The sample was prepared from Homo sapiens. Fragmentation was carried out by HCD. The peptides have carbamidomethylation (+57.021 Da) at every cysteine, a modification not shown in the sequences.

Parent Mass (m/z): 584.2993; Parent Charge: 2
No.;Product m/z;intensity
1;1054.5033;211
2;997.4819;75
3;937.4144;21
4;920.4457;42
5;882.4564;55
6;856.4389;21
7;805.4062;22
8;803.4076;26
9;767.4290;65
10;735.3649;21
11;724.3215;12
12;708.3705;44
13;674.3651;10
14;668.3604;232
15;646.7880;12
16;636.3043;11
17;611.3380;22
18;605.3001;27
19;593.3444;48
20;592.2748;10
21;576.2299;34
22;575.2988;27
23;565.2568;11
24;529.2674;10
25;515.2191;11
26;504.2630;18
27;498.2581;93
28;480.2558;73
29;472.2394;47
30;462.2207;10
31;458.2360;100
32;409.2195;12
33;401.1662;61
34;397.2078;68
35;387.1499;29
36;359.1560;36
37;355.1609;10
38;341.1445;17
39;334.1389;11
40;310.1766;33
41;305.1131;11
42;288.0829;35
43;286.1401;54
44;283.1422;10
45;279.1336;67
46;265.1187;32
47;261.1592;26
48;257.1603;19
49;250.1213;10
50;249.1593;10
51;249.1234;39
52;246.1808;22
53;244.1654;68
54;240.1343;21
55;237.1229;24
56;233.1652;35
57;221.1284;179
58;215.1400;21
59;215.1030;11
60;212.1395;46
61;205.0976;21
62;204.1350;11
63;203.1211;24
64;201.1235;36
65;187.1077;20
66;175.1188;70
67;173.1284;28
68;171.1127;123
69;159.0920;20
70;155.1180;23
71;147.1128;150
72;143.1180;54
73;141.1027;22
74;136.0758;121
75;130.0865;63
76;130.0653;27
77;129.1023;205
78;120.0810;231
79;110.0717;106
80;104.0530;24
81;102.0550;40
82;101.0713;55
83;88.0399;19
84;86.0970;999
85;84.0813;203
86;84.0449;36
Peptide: IGDDVGLTSYK
Estimated confidence: 0.99
Monoisotopic mass: 1166.5819 Da
Bonds covered: 10 of 10
From protein: Nuclear cap-binding protein subunit 3 (NCBP3, Q53F19)
Organism: Homo sapiens
Neutral mass: 1166.584 Da
Stretches of unproven order: none
Marked peaks: [(86.0970, "Imm-L/I"), (668.3604, "y6"), (1054.5033, "y10"), (129.1023, "y1-18"), (84.0813, "Imm-K-17"), (147.1128, "y1"), (171.1127, "b2"), (136.0758, "Imm-Y"), (498.2581, "y4"), (997.4819, "y9"), (397.2078, "y3"), (767.4290, "y7"), (130.0865, "y1-17"), (401.1662, "b4"), (882.4564, "y8"), (286.1401, "b3"), (143.1180, "a2"), (288.0829, "internal GDD"), (310.1766, "y2"), (387.1499, "internal GDDV"), (611.3380, "y5"), (215.1400, "internal LT"), (187.1077, "internal DV-28"), (88.0399, "Imm-D"), (215.1030, "internal DV")]